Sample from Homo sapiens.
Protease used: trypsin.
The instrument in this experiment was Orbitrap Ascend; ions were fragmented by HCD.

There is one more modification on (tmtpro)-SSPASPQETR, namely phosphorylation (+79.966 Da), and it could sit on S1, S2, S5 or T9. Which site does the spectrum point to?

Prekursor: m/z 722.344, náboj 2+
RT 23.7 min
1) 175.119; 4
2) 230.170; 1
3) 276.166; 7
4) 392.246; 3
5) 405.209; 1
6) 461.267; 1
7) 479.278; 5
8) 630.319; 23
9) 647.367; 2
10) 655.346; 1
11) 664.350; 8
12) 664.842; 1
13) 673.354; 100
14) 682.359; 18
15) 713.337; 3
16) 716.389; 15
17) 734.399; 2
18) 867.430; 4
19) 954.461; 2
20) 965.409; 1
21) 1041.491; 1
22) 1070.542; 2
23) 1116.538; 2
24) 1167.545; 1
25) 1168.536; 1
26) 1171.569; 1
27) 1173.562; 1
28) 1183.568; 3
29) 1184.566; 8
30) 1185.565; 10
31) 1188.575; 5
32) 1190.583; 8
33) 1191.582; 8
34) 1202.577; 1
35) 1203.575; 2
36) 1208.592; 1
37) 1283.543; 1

The site is S5, that is, (tmtpro)-SSPAS(ph)PQETR. The ions b2 at 479.278, b4 at 647.367 and y8 at 965.409 fit S5 and not S2. S5, not S1, is consistent with b1 at 392.246, b2 at 479.278 and b4 at 647.367. Compatible with y2 at 276.166, y3 at 405.209 and y5 at 630.319: S5. Not compatible: T9.

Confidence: 0.99
Ion assignments:
- 175.12: y1
- 276.17: y2
- 392.25: b1
- 405.21: y3
- 461.27: b2-H2O
- 479.28: b2
- 630.32: y5
- 647.37: b4
- 673.35: p-H3PO4(2+)
- 713.34: p-H2O(2+)
- 716.39: b5-H3PO4
- 867.43: y8-H3PO4
- 954.46: y9-H3PO4
- 965.41: y8
- 1070.54: b8-H3PO4